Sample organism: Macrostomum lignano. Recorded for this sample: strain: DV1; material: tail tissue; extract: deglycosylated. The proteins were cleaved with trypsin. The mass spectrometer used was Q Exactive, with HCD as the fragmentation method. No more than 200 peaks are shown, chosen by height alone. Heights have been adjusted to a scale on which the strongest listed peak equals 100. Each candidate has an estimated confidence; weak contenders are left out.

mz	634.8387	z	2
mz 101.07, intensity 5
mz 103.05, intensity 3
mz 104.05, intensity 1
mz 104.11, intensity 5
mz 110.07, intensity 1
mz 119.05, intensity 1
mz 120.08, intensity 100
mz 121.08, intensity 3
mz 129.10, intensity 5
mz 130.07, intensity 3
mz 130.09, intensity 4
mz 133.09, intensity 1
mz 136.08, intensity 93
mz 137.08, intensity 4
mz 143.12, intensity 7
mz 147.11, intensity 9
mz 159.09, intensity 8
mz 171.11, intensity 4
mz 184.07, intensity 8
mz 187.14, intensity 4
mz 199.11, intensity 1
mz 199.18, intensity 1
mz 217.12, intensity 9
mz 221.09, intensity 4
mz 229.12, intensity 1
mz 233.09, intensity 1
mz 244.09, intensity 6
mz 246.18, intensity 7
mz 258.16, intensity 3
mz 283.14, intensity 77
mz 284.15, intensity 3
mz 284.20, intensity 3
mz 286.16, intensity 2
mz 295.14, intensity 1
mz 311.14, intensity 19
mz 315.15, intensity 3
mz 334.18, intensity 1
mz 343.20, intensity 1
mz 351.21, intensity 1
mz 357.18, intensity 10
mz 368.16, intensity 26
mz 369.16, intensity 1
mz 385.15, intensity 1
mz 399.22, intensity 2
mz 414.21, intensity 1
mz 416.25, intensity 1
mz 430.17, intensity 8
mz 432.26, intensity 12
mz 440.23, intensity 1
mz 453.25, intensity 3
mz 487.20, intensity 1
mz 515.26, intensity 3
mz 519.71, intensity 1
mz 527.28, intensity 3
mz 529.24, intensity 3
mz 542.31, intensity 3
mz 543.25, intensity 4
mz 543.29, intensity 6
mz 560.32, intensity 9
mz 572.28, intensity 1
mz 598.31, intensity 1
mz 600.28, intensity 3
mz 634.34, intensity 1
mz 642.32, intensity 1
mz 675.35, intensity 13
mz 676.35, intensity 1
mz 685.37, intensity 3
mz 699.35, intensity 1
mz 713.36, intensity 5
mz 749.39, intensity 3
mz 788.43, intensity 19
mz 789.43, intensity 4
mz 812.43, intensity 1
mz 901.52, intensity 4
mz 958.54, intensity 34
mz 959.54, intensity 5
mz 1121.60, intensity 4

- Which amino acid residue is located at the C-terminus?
  Lysine [K].

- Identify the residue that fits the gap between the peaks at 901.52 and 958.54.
  Between the peaks lies a gap of 57.02, matching glycine (G), for which the residue mass is 57.02.

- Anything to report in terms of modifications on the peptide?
  No, none to report.

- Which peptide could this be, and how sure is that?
  - FYGIIDQWVK (0.99)

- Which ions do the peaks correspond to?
  120.08 [imm(F)], 136.08 [imm(Y)], 283.14 [a2], 958.54 [y8], 368.16 [b3], 788.43 [y6], 311.14 [b2], 675.35 [y5], 432.26 [y3], 357.18 [IDQ internal], 560.32 [y4], 147.11 [y1], 430.17 [DQW internal], 159.09 [imm(W)], 246.18 [y2], 143.12 [GI-CO internal], 543.29 [y4-NH3], 244.09 [DQ internal], 959.54 [y8 13C], 129.10 [y1-H2O], 101.07 [imm(Q)], 1121.60 [y9], 789.43 [y6 13C], 130.09 [y1-NH3], 901.52 [y7], 221.09 [YG internal], 171.11 [GI internal], 543.25 [IDQW internal], 137.08 [imm(Y) 13C], 284.15 [a2 13C], 542.31 [y4-H2O], 258.16 [WV-CO internal], 315.15 [QW internal], 529.24 [DQWV internal], 121.08 [imm(F) 13C], 284.20 [GII internal], 286.16 [WV internal], 399.22 [GIID internal], 334.18 [YGI internal], 229.12 [ID internal], 369.16 [b3 13C], 414.21 [QWV internal], 676.35 [y5 13C]